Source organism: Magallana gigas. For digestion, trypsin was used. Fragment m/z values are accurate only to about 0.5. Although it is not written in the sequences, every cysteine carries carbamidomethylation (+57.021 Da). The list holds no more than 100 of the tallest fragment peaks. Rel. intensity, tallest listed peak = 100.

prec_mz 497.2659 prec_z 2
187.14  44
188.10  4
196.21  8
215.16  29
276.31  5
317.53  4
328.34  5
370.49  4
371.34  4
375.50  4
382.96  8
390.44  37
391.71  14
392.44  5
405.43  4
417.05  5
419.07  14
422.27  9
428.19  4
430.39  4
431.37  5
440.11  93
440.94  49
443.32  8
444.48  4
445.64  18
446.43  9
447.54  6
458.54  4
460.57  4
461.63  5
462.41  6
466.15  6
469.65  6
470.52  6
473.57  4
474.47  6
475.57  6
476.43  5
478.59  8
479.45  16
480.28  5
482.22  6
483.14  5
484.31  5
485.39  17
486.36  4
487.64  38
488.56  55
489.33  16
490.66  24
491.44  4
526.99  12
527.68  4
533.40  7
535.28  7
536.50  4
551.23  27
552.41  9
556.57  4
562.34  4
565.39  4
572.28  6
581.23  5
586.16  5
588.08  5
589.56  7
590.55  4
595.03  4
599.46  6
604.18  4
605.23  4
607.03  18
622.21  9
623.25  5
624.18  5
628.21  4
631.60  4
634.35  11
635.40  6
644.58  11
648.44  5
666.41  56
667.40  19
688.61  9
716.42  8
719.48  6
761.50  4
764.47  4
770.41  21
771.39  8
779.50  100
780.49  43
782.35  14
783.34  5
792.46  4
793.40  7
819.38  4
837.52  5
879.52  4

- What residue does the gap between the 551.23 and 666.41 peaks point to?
  The distance between the peaks is 115.18, which fits the residue mass of aspartate (D), 115.03.

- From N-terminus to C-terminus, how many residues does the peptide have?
  Length: 8 residues.

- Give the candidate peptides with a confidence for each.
  1. DVIDEFKK - good
2. DVLDEFKK - speculative

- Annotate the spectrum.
  187.14,a2
215.16,b2
328.34,b3
390.44,y6++
422.27,y3
440.11,y7++
443.32,b4
488.56,parent-H2O++
533.40,y4-H2O
551.23,y4
552.41,y4 M+1
572.28,b5
666.41,y5
667.40,y5 M+1
719.48,b6
761.50,y6-H2O
779.50,y6
780.49,y6 M+1

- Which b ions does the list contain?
  b2, b3, b4, b5 and b6.

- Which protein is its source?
  CARD domain-containing protein (A0A8W8LDB1), residues 1147 to 1154 (other genes whose proteins hold it: 3).